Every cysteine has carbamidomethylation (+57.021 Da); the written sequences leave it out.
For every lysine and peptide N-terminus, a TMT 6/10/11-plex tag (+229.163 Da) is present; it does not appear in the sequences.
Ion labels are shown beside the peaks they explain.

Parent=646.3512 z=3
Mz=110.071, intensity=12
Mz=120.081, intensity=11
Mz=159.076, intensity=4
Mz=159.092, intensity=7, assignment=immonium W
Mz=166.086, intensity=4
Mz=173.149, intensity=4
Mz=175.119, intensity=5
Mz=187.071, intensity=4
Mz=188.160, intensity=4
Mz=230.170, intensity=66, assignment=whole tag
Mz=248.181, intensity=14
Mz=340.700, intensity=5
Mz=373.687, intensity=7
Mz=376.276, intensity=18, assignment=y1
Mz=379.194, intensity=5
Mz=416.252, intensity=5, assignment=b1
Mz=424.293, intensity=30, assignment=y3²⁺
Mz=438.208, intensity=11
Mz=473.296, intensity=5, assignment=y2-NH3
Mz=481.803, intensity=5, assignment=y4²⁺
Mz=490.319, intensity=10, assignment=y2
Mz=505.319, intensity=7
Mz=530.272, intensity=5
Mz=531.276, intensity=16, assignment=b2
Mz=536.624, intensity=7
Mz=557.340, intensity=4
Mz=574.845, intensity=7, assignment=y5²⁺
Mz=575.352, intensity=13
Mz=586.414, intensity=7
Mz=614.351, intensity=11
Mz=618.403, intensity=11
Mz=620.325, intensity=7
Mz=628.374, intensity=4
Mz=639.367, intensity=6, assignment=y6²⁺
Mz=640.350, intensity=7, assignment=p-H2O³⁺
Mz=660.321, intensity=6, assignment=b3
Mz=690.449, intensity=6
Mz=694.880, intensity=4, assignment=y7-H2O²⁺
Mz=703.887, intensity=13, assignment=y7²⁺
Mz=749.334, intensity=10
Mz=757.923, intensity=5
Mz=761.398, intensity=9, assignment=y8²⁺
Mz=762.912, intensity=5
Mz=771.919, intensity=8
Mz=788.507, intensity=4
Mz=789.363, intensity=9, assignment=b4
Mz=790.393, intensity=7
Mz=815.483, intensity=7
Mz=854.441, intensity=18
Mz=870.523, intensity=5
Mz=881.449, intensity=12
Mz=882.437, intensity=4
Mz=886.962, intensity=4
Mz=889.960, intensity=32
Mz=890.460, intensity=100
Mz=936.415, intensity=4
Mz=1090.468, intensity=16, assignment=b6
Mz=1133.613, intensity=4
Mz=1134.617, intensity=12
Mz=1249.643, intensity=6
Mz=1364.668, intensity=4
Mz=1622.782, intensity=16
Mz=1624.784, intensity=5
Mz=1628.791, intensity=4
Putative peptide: WDEEWDKNK 99%
Mods: only the fixed ones
Chemical formula: C80[13C]12H136N17[15N]3O25
Precursor mass error: +1.0 ppm
Intensity explained: 35%
Cleavages seen: 8 of 8
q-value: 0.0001
Protein match: ENTH domain-containing protein (CLINT1, A0ABI7WVI9)
Location: 184-192
Precursor neutral mass: 1936.032 Da
Residues whose order the peaks leave open: none

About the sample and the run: Biological source: Felis catus. Experimental condition: material: kidney medulla. enzyme=trypsin. Acquisition was done on Orbitrap Fusion Lumos.